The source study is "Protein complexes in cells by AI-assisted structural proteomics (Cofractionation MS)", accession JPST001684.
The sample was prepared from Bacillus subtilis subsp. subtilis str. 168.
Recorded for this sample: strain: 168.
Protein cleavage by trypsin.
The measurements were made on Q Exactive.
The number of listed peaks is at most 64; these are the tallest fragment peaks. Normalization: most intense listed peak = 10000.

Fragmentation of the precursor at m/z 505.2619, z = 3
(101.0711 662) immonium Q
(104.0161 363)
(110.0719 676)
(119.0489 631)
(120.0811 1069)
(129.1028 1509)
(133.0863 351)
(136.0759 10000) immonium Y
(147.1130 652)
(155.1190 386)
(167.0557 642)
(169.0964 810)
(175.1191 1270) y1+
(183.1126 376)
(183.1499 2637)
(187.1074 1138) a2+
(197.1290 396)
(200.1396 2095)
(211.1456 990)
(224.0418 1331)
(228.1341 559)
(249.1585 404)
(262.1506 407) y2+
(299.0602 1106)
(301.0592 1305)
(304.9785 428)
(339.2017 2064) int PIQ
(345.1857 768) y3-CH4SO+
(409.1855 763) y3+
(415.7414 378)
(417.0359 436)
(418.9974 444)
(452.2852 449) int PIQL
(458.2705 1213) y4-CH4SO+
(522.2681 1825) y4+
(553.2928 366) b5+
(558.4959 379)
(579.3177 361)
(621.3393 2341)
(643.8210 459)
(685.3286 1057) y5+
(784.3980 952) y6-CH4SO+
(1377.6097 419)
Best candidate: VDPIQLYYLM[+15.9949]SR
Match probability: 0.99
Elemental formula: C69H108N16O20S
Monoisotopic mass: 1512.7647 Da
Precursor error: -0.5 ppm
Intensity explained: 49%
Bond coverage: 6 of 11
From protein: Iron-sulfur cluster assembly protein SufD (sufD, O32165)
Position in protein: 385-396
Measured neutral mass: 1512.764 Da
Order not fixed by the main ion series: V1-Q5, L6-Y7